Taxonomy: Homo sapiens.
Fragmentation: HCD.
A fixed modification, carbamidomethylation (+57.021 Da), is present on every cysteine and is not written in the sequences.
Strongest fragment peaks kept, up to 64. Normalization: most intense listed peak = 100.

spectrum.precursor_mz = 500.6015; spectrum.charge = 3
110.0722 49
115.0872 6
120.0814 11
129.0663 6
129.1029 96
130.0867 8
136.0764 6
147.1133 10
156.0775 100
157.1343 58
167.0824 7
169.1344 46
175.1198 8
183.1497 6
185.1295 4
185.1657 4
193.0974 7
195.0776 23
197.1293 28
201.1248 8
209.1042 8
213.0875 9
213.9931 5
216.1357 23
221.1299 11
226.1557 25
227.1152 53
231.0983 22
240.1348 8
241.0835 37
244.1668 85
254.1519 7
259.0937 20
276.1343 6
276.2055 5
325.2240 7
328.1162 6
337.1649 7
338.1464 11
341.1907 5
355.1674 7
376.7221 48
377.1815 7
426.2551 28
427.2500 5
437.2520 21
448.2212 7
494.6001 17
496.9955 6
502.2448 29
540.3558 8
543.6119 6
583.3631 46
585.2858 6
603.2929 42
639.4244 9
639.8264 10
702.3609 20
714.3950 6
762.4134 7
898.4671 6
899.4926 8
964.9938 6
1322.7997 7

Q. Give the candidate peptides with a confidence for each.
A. {"EESKKPVVTFQAH": "99%"}

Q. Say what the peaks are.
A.
  110.07 immonium H
  120.08 immonium F
  156.08 y1
  209.10 y2-H2O
  227.12 y2
  231.10 a2
  241.08 b2-H2O
  259.09 b2
  325.22 internal-KPV
  328.12 b3-H2O
  337.16 y3-H2O
  338.15 y3-NH3
  377.18 internal-TFQ
  448.22 internal-TFQA
  494.60 parent-H2O+++
  502.24 y4
  585.29 b5-NH3
  603.29 y5
  702.36 y6

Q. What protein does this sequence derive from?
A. THO complex subunit 6 (THOC6, Q86W42), residues 63 to 75.

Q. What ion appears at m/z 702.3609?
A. That peak, m/z 702.3609, is y6: the last 6 residues (VTFQAH), charge 1+.

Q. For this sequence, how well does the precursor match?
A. Expected m/z 500.5999; deviation +3.1 ppm.